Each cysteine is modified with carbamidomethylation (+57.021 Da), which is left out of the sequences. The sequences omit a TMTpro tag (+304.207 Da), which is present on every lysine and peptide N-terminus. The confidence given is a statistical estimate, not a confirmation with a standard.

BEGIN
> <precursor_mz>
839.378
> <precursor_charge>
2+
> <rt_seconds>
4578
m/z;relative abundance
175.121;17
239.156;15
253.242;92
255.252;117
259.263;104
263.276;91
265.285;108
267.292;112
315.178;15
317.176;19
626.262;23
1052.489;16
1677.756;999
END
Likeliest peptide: SGTSGGWDCGFSR (60%); else another sequence or form (40%)
Measured neutral mass: 1676.741 Da
Fragment assignments: 175.12 -> y1, 626.26 -> y5, 1052.49 -> b8, 1677.76 -> precursor

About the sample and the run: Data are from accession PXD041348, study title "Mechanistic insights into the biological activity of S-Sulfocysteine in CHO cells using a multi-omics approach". Sampled organism(s): Cricetulus griseus. Conditions of this sample: run type: fraction series; strain: CHO-K1 GS; material: cells; extract: tryptic peptides, high pH reversed-phase fraction; fraction: fraction 3. The peptides come from proteins digested with trypsin. Mass spectrometer used: timsTOF Pro.